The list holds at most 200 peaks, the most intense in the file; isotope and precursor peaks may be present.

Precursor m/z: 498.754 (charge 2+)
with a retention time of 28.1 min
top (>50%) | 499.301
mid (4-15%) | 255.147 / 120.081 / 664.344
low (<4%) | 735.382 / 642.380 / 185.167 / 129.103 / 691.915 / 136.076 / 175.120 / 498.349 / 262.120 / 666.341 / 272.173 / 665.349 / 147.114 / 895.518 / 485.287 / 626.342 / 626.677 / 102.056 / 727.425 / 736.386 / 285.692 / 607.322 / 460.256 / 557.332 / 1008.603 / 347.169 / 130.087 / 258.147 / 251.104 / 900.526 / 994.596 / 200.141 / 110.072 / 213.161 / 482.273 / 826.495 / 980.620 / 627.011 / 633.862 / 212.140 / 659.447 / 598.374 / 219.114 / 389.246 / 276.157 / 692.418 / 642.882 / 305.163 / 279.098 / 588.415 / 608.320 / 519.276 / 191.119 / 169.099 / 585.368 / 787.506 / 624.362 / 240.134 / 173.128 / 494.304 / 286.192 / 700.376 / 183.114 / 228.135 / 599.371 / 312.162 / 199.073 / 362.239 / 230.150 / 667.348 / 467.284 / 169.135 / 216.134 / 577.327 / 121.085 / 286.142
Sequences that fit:
1. GGFAGFLGDR (confidence 99%)
Formula: C45H65N13O13
Theoretical neutral mass: 995.4825 Da
Matched intensity: 13%
Backbone bonds with an ion: 6 of 9
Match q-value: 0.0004
Protein: Sporulation protein, YlmC/YmxH family (DEACI_0971, A0A8S0XCJ3)
Location: 53-62
Measured neutral mass: 995.493 Da
Matched peaks: imm F at 120.081; y6 at 664.344; y7 at 735.382; y1 at 175.120; b3 at 262.120; y6 13C at 665.349; y7 13C at 736.386; y5 at 607.322; y4 at 460.256; y3 at 347.169; y5 13C at 608.320; imm F 13C at 121.085; internal LGD at 286.142

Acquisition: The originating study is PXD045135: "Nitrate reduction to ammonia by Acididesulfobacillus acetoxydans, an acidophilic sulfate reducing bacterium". Taxonomy: Acididesulfobacillus acetoxydans. Digestion: trypsin. Fragmentation by HCD; spectra measured on Orbitrap Exploris 480.